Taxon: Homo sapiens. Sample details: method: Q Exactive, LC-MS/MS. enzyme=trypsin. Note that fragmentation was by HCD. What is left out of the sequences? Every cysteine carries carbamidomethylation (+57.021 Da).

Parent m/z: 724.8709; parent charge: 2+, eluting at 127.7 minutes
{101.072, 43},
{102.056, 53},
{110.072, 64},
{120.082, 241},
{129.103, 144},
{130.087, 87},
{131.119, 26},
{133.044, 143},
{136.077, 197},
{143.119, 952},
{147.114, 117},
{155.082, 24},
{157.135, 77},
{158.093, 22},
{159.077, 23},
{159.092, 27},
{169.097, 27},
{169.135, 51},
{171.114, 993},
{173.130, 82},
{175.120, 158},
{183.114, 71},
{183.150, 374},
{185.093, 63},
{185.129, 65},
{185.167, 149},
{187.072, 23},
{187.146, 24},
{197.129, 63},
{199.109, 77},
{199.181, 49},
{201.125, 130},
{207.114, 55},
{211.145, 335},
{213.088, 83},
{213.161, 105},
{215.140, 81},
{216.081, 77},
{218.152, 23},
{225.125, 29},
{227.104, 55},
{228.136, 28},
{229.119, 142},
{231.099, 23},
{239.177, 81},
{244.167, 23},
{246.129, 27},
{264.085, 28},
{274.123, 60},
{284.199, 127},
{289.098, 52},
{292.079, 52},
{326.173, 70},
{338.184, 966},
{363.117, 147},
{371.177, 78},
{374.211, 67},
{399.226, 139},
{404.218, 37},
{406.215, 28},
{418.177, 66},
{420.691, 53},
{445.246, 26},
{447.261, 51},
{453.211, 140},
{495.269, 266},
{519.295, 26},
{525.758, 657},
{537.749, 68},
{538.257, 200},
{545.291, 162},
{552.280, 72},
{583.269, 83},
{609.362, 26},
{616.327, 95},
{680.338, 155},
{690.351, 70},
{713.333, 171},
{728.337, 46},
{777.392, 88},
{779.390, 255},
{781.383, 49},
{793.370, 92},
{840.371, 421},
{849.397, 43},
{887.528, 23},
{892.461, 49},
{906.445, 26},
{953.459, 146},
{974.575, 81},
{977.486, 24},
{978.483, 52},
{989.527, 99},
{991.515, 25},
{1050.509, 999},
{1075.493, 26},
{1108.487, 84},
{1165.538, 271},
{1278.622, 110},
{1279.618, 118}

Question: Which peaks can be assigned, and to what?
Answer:
mz,ion
175.120,y1 +R
338.184,y2 +Y
453.211,y3 +D
552.280,y4 +V
680.338,y5 +Q
840.371,y6 +C
420.691,y6^2
953.459,y7 +L
1050.509,y8 +P
525.758,y8^2
1165.538,y9 +N(deam)
583.269,y9^2
1278.622,y10 +L
171.114,b2 +AV
284.199,b3 +L
399.226,b4 +N(deam)
609.362,b6 +PL
158.093,y1-17
143.119,a2
183.150,PL-28 internal
185.093,N(deam)P-28 internal
185.167,VL-28 internal
201.125,LN(deam)-28 internal
211.145,PL internal
213.088,N(deam)P internal
213.161,VL internal
228.136,QV internal
229.119,LN(deam) internal
246.129,LC-28 internal
274.123,LC internal
289.098,CQ internal
326.173,LN(deam)P internal
371.177,PLC internal
713.333,PLCQVD internal
101.072,imm Q
133.044,imm C(cam)
136.077,imm Y
1279.618,y10 isotope

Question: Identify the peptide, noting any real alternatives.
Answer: AVLN(deam)PLCQVDYR
Match probability: 99%

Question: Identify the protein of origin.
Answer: Protein transport protein Sec23A (SEC23A, Q15436), residues 68 to 79 (other genes whose proteins hold it: 1).